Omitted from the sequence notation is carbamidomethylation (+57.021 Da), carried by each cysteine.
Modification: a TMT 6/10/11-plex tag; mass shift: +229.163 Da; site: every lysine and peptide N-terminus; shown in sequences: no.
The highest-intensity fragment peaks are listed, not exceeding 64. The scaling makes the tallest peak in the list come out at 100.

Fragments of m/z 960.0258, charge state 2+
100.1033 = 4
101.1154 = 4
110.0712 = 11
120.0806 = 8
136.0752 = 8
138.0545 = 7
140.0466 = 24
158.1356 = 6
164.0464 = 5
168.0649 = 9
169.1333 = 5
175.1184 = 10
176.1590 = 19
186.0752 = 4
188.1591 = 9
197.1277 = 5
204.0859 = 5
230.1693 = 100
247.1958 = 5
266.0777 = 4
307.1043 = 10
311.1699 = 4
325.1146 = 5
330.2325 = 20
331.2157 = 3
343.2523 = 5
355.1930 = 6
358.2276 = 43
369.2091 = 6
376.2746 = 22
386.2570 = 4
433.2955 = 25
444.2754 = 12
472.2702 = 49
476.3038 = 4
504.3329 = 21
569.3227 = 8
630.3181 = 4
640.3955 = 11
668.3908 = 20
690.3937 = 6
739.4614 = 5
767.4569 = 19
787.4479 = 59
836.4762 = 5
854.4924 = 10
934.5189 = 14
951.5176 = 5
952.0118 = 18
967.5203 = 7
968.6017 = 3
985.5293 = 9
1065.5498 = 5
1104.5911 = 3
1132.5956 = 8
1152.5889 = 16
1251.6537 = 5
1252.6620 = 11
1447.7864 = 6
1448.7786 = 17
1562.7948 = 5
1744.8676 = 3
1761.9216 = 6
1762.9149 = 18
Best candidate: QNPVVSMFPGEAGK
Certainty: 0.99
Modifications: only the fixed ones | Elemental formula: C80[13C]8H141N19[15N]2O24S | Calculated monoisotopic mass: 1918.0388 Da | Backbone bonds with an ion: 12 of 13 | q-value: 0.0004 | Order not fixed by the main ion series: G10-E11
Peak assignments: y1 +K 376.2746, y2 +G 433.2955, y3 +A 504.3329, y5 +GE 690.3937, y6 +P 787.4479, y7 +F 934.5189, y8 +M 1065.5498, y9 +S 1152.5889, y10 +V 1251.6537, y12 +PV 1447.7864, b1 +Q 358.2276, b2 +N 472.2702, b3 +P 569.3227, b4 +V 668.3908, b5 +V 767.4569, b6 +S 854.4924, b7 +M 985.5293, b8 +F 1132.5956, b6-H2O 836.4762, b7-H2O 967.5203, a1 330.2325, a2 444.2754, a4 640.3955, a5 739.4614, p-NH3^2+ 951.5176, internal PV-CO 169.1333, internal PV 197.1277, internal NPV 311.1699, imm. F 120.0806, whole tag 230.1693

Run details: The sample is from Nematostella vectensis. Proteolysis was carried out with trypsin. The measurements were made on Q Exactive.